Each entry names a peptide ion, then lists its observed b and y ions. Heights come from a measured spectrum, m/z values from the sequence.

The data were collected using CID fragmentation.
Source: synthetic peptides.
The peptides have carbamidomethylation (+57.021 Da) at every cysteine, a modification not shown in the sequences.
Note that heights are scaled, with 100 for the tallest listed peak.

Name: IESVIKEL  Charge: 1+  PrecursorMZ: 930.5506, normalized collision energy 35
330.166; 2.0 [b3]
389.239; 23.0 [y3]
429.234; 16.0 [b4]
502.324; 13.0 [y4]
542.318; 21.0 [b5]
601.392; 3.0 [y5]
670.413; 15.0 [b6]
688.424; 27.0 [y6]
799.456; 100.0 [b7]
817.467; 4.0 [y7]

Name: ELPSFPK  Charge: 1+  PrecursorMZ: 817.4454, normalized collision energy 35
244.166; 12.0 [y2]
340.187; 1.0 [b3]
391.234; 20.0 [y3]
427.219; 3.0 [b4]
478.266; 3.0 [y4]
574.287; 17.0 [b5]
575.319; 100.0 [y5]
671.340; 3.0 [b6]
688.403; 30.0 [y6]

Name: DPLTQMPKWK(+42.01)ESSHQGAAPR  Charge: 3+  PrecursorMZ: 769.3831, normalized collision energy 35
272.172; 3.0 [y2]
326.171; 9.1 [b3]
343.209; 6.1 [y3]
368.696; 6.1 [y7^2]
412.212; 3.0 [y8^2]
414.246; 3.0 [y4]
427.219; 6.1 [b4]
455.728; 6.1 [y9^2]
471.267; 15.1 [y5]
520.249; 3.0 [y10^2]
555.277; 9.1 [b5]
599.326; 21.2 [y6]
605.302; 6.1 [y11^2]
634.329; 3.0 [b10^2]
686.318; 27.3 [b6]
698.850; 30.3 [b11^2]
736.385; 21.2 [y7]
742.366; 12.1 [b12^2]
762.389; 9.1 [y13^2]
810.916; 100.0 [y14^2]
823.417; 6.1 [y8]
854.412; 9.1 [b14^2]
876.436; 54.5 [y15^2]
910.449; 12.1 [y9]
911.466; 6.1 [b8]
918.441; 12.1 [b15^2]
940.465; 30.3 [y16^2]
982.470; 15.1 [b17^2]
990.989; 100.0 [y17^2]
1017.989; 12.1 [b18^2]
1039.492; 12.1 [y10]
1047.531; 24.2 [y18^2]
1066.515; 3.0 [b19^2]
1209.597; 6.1 [y11]

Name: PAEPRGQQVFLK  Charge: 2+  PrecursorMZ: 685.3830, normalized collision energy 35
260.197; 10.0 [y2]
298.140; 13.0 [b3]
407.265; 24.0 [y3]
432.720; 20.0 [b8^2]
482.254; 40.0 [b9^2]
506.334; 9.0 [y4]
536.817; 100.0 [y9^2]
551.294; 4.0 [b5]
555.788; 52.0 [b10^2]
601.338; 9.0 [y10^2]
608.315; 2.0 [b6]
612.330; 18.0 [b11^2]
634.392; 2.0 [y5]
636.857; 7.0 [y11^2]
736.374; 6.0 [b7]
819.472; 5.0 [y7]
864.432; 15.0 [b8]
963.501; 39.0 [b9]
1072.626; 20.0 [y9]
1110.569; 36.0 [b10]
1201.669; 2.0 [y10]
1223.653; 25.0 [b11]
1272.706; 1.0 [y11]

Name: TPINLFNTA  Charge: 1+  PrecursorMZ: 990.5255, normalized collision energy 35
312.192; 5.0 [b3]
426.235; 20.0 [b4]
452.214; 5.0 [y4]
539.319; 74.0 [b5]
565.298; 5.0 [y5]
679.341; 22.0 [y6]
686.387; 81.0 [b6]
792.425; 6.0 [y7]
800.430; 86.0 [b7]
889.478; 12.0 [y8]
901.478; 100.0 [b8]

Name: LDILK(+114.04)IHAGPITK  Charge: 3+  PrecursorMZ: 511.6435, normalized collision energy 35
229.118; 13.0 [b2]
229.652; 1.0 [y4^2]
342.202; 8.0 [b3]
362.211; 3.0 [y7^2]
418.753; 13.0 [y8^2]
455.286; 2.0 [b4]
458.297; 1.0 [y4]
474.287; 5.0 [b7^2]
539.822; 29.0 [y9^2]
586.356; 5.0 [y6]
596.364; 57.0 [y10^2]
643.385; 1.0 [b11^2]
652.906; 100.0 [y11^2]
693.909; 1.0 [b12^2]
697.424; 3.0 [b5]
710.420; 39.0 [y12^2]
723.415; 2.0 [y7]
810.508; 1.0 [b6]
836.499; 2.0 [y8]

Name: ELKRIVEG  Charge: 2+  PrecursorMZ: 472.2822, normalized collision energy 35
205.082; 17.0 [y2]
243.134; 3.0 [b2]
304.150; 6.0 [y3]
351.219; 17.0 [y6^2]
370.245; 7.0 [b6^2]
371.229; 2.0 [b3]
407.761; 100.0 [y7^2]
417.234; 14.0 [y4]
434.766; 12.0 [b7^2]
527.330; 4.0 [b4]
573.336; 26.0 [y5]
640.414; 5.0 [b5]
701.430; 19.0 [y6]
739.482; 21.0 [b6]

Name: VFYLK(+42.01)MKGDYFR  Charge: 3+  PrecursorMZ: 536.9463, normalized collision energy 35
247.144; 7.0 [b2]
410.207; 1.0 [b3]
458.721; 1.0 [y7^2]
476.770; 3.0 [b7^2]
485.251; 1.0 [y3]
523.292; 1.0 [b4]
543.774; 1.0 [y8^2]
562.794; 1.0 [b9^2]
600.278; 5.0 [y4]
657.299; 7.0 [y5]
681.847; 100.0 [y10^2]
693.397; 1.0 [b5]
755.382; 14.0 [y11^2]
824.438; 2.0 [b6]